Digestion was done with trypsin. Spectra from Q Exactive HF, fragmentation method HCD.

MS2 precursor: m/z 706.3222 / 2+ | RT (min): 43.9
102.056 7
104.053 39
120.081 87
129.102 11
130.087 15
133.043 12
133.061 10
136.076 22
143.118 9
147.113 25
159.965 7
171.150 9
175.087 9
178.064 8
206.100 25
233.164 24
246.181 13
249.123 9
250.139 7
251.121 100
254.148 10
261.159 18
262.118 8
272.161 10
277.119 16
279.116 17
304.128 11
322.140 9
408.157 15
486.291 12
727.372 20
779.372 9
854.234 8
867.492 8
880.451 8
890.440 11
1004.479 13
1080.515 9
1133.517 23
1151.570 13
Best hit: MFENYGYNFVK (confidence 0.99)
Elemental formula: C67H90N14O18S | Calculated monoisotopic mass: 1410.6278 Da | Error: +1.4 ppm | Matched intensity: 65% | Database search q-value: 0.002 | Neutral mass: 1410.630 Da | Order taken from the database: M1-F2, G6-F9
Fragment matches: 147.113 (y1), 246.181 (y2), 727.372 (y6), 890.440 (y7), 1004.479 (y8), 1133.517 (y9), 279.116 (b2), 408.157 (b3), 129.102 (y1-H2O), 130.087 (y1-NH3), 251.121 (a2), 249.123 (internal FE-CO), 262.118 (internal NF), 277.119 (internal FE), 102.056 (imm(E)), 104.053 (imm(M)), 120.081 (imm(F)), 136.076 (imm(Y))